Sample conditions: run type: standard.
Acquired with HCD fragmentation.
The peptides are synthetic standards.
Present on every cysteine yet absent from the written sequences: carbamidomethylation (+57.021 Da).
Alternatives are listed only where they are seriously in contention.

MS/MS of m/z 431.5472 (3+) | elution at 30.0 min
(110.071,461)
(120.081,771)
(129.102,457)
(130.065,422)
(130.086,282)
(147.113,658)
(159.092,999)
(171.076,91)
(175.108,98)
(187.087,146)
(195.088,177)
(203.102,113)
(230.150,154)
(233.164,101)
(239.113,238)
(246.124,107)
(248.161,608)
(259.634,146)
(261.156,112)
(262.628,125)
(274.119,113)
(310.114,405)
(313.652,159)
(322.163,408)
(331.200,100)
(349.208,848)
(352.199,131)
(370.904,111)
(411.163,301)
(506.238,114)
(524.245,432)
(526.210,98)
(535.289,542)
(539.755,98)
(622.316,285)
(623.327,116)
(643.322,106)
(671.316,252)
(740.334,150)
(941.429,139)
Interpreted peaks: 147.113 is y1; 248.161 is y2; 349.208 is y3; 175.108 is y3 2+; 535.289 is y4; 622.316 is y5; 941.429 is y8; 539.755 is y9 2+; 352.199 is b3; 524.245 is b5; 262.628 is b5 2+; 671.316 is b6; 129.102 is y1-H2O; 130.086 is y1-NH3; 230.150 is y2-H2O; 331.200 is y3-H2O; 259.634 is y4-NH3 2+; 506.238 is b5-H2O; 740.334 is b7-H2O; 643.322 is a6; 195.088 is int(HG); 203.102 is int(TT); 239.113 is int(TH); 246.124 is int(SW-CO); 274.119 is int(SW); 310.114 is int(HGD); 411.163 is int(THGD); 110.071 is H immonium; 120.081 is F immonium; 159.092 is W immonium
Best hit: LTHGDFSWTTK
Certainty: firm, 99%
Theoretical neutral mass: 1291.6197 Da
Share of listed intensity explained: 84%